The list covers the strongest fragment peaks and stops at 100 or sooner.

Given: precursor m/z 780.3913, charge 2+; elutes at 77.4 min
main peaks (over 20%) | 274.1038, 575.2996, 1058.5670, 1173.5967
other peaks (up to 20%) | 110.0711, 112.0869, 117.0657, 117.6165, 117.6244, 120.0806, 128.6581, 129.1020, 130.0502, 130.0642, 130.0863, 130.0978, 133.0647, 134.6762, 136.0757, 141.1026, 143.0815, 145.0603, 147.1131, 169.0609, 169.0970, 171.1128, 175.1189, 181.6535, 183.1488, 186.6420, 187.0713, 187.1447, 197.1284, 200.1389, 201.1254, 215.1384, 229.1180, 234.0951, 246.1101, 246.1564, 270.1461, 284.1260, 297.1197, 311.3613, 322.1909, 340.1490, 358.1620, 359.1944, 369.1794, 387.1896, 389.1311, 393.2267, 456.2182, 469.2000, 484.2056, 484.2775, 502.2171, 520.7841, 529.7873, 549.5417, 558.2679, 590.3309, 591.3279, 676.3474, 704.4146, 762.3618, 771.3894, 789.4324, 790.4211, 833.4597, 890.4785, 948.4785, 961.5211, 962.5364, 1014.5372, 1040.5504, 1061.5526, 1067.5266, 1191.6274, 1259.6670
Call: SGEIDPATLTPMTAR
Reliability: 99%
Next best: nothing close
PTMs: none
Elemental formula: C65H110N18O24S
Monoisotopic mass: 1558.7661 Da
Mass error: +1.2 ppm
Backbone bonds with an ion: 11 of 14
Protein: Probable transcriptional regulatory protein (Rv1167c, O50423)
Protein positions: 148-162
Species: Mycobacterium tuberculosis
Precursor neutral mass: 1558.768 Da
Stretches of unproven order: S1-G2, P11-T13
Ion assignments:
mz,ion
112.0869,imm(R-NH3)
117.0657,a2
141.1026,int. PA-CO
145.0603,b2
169.0609,int. GE-H2O
169.0970,int. PA
175.1189,y1
187.0713,int. GE
187.1447,int. TL-CO
197.1284,int. TL-H2O
201.1254,int. ID-CO
215.1384,int. TL
229.1180,int. ID
246.1101,a3
246.1564,y2
270.1461,int. PAT
274.1038,b3
284.1260,int. DPA
340.1490,int. EID-H2O
358.1620,int. EID
359.1944,a4
369.1794,b4-H2O
387.1896,b4
484.2056,b5-H2O
484.2775,int. PATLT
502.2171,b5
520.7841,y10-H2O++
529.7873,y10++
558.2679,y5-NH3
575.2996,y5
676.3474,y6
771.3894,prec-H2O++
789.4324,y7
890.4785,y8
961.5211,y9
1040.5504,y10-H2O
1058.5670,y10
1173.5967,y11

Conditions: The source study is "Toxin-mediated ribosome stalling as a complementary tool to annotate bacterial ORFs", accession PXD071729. The sample comes from Mycobacterium tuberculosis H37Rv. Protease for the digest: trypsin. The mass spectrometer used for acquisition was Orbitrap Eclipse.